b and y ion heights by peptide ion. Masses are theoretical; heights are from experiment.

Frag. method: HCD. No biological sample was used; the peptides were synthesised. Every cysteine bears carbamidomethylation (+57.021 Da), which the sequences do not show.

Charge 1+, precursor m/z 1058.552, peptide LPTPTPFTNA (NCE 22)
(312.192 2) [b3]
(510.292 29) [b5]
(549.267 60) [y5]
(650.314 2) [y6]
(747.367 100) [y7]
(754.413 15) [b7]
(848.415 21) [y8]
(855.461 12) [b8]
(945.468 12) [y9]
(969.504 12) [b9]

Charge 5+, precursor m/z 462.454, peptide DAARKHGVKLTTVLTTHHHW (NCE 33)
(187.071 31) [b2]
(205.097 62) [y1]
(240.111 6) [y3²⁺]
(308.641 38) [y4²⁺]
(342.156 91) [y2]
(359.164 25) [y5²⁺]
(359.549 16) [b10³⁺]
(368.696 9) [b7²⁺]
(393.232 9) [b11³⁺]
(409.688 50) [y6²⁺]
(414.210 12) [b4]
(418.230 34) [b8²⁺]
(426.914 6) [b12³⁺]
(459.937 6) [b13³⁺]
(466.230 100) [y7²⁺]
(479.215 53) [y3]
(482.278 59) [b9²⁺]
(515.765 47) [y8²⁺]
(531.314 31) [b15³⁺]
(538.820 31) [b10²⁺]
(542.305 50) [b5]
(543.967 6) [y14³⁺]
(566.288 31) [y9²⁺]
(589.344 16) [b11²⁺]
(616.274 22) [y4]
(616.812 16) [y10²⁺]
(639.867 25) [b12²⁺]
(673.354 6) [y11²⁺]
(679.363 6) [b6]
(717.322 22) [y5]
(736.385 3) [b7]
(745.944 6) [b14²⁺]
(818.369 31) [y6]
(835.453 12) [b8]
(846.991 6) [b16²⁺]
(915.521 6) [b17²⁺]
(931.453 19) [y7]

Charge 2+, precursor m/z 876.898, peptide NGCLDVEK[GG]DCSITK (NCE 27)
(147.113 17) [y1]
(172.072 9) [b2]
(248.160 37) [y2]
(332.102 78) [b3]
(445.186 13) [b4]
(448.277 13) [y4]
(560.213 17) [b5]
(608.307 33) [y5]
(659.282 20) [b6]
(723.334 47) [y6]
(791.366 26) [y12²⁺]
(819.877 79) [y13²⁺]
(965.472 43) [y7]
(1030.462 19) [b8]
(1094.515 100) [y8]
(1193.583 49) [y9]
(1308.610 93) [y10]

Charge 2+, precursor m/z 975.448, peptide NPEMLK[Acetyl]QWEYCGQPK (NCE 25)
(212.103 38) [b2]
(244.166 74) [y2]
(341.146 41) [b3]
(372.224 4) [y3]
(429.246 20) [y4]
(472.186 43) [b4]
(585.270 39) [b5]
(589.276 24) [y5]
(683.316 7) [y10²⁺]
(752.340 36) [y6]
(755.376 51) [b6]
(805.379 3) [y12²⁺]
(881.382 45) [y7]
(883.434 32) [b7]
(918.426 70) [y14²⁺]
(1067.462 100) [y8]
(1069.514 18) [b8]
(1195.520 89) [y9]
(1198.556 15) [b9]
(1361.620 8) [b10]
(1365.626 85) [y10]
(1478.710 44) [y11]
(1521.650 4) [b11]
(1609.750 31) [y12]
(1706.730 17) [b13]
(1738.793 3) [y13]

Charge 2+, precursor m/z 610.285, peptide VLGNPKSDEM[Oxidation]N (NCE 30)
(133.061 42) [y1]
(213.160 74) [b2]
(270.181 15) [b3]
(280.096 20) [y2]
(384.224 19) [b4]
(418.676 8) [y7²⁺]
(836.345 74) [y7]
(940.473 29) [b9]
(950.388 9) [y8]
(1007.410 100) [y9]
(1087.509 10) [b10]
(1120.494 13) [y10]

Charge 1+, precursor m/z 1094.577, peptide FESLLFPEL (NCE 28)
(277.118 28) [b2]
(358.197 100) [y3]
(364.150 28) [b3]
(477.234 31) [b4]
(505.266 70) [y4]
(590.318 35) [b5]